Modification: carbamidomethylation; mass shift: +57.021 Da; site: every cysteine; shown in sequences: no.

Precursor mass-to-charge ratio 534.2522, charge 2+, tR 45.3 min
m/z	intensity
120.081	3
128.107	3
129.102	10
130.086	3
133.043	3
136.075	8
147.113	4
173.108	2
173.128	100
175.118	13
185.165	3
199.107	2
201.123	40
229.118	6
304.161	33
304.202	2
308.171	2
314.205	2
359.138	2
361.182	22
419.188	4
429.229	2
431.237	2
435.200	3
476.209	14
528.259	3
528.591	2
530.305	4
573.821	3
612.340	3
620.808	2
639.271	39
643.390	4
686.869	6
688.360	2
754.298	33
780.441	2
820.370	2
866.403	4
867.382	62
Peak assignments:
mz,ion
175.118,y1 +R
304.161,y2 +E
361.182,y3 +G
476.209,y4 +N(deam)
639.271,y5 +Y
754.298,y6 +D
867.382,y7 +I
201.123,b2 +TV
314.205,b3 +I
429.229,b4 +D
173.128,a2
229.118,internal ID
136.075,imm Y
Call: TVIDYN(deam)GER (confident, 99%)
Modified residues: deamidation on N6
Molecular formula: C45H70N12O18
Theoretical neutral mass: 1066.4931 Da
Matched intensity: 82%
Cleavages seen: 7 of 8
Neutral mass: 1066.490 Da
Order not shown by the fragments: T1-V2

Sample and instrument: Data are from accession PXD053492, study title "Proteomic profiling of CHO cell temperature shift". The sample is from Cricetulus griseus. Sample details: strain: CHO-K1 (monoclonal antibody producing); material: cells; medium: SFM-II; treatment: 37 °C (no shift). Digested with trypsin. Instrument and fragmentation method: Orbitrap Eclipse, HCD.